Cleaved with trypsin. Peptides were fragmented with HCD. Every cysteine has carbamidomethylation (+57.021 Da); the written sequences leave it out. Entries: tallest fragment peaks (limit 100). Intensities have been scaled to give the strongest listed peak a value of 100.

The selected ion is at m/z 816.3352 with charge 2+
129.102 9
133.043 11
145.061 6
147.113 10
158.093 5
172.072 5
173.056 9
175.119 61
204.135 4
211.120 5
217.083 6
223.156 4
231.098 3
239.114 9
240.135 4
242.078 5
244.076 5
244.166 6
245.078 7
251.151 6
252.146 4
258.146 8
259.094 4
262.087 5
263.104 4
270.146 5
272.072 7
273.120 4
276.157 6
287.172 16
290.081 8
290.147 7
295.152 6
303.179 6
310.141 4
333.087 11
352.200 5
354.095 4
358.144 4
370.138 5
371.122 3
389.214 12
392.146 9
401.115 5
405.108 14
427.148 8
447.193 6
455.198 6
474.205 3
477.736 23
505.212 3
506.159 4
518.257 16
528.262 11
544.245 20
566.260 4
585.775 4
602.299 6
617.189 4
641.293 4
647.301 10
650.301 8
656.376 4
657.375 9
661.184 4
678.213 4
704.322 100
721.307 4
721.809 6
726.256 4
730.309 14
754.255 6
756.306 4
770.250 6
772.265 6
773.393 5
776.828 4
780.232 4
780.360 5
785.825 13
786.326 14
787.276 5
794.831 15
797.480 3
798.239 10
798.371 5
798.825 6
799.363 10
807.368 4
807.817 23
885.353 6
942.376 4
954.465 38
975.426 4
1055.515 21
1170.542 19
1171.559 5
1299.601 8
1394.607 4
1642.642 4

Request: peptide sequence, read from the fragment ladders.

Precursor neutral mass is 1630.656 Da (m/z 816.3352, charge state 2+).

y series, C-terminal residue first, counted from water plus a proton (19.018):
y1 175.119: +156.101 = R
y2 290.147: +115.028 = D
y3 389.214: +99.067 = V
y4 518.257: +129.043 = E
y5 647.301: +129.044 = E
y6 704.322: +57.021 = G
y8 954.465: +250.143 = maybe H + L/I; order not shown
y9 1055.515: +101.050 = T
y10 1170.542: +115.027 = D
Last y ion to whole peptide (MH+): 461.12 = a stretch of undetermined residues

b ions read from the N-terminal end; the starting point is a proton (1.007):
b ion 173.056: +172.049 = maybe D + G; order not shown
b ion 333.087: +160.031 = C(+57.02)

Across the two ladders, b 333.087 to the complement of y 1170.542: 129.04 = E

Result: {172.049}CEDT{250.143}GEEVDR, incomplete where a mass is shown.

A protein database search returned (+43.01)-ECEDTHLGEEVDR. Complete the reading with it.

172.049 = (+43.01)-E (calculated 172.048)
250.143 = HL (calculated 250.143)
Its calculated mass is 1630.653 Da, and the precursor gives 1630.656.

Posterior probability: 99%
Fragment assignments:
- imm C(cam), 133.04
- a1+, 145.06
- y1-NH3+, 158.09
- b1+, 173.06
- y1+, 175.12
- int. TH-CO, 211.12
- int. DT, 217.08
- int. HL-CO, 223.16
- int. EE-CO, 231.10
- int. TH, 239.11
- int. ED, 245.08
- int. HL, 251.15
- int. EE, 259.09
- int. CE-CO, 262.09
- int. CE-H2O, 272.07
- y2-NH3+, 273.12
- int. CE, 290.08
- y2+, 290.15
- b2+, 333.09
- int. THL, 352.20
- y3+, 389.21
- int. CED, 405.11
- y8++, 477.74
- int. CEDT, 506.16
- y4+, 518.26
- y9++, 528.26
- y10++, 585.78
- y11-H2O++, 641.29
- y5+, 647.30
- y11++, 650.30
- y6+, 704.32
- y12-H2O++, 721.31
- y12++, 730.31
- p-NH3++, 807.82
- y8+, 954.47
- y9+, 1055.52
- y10+, 1170.54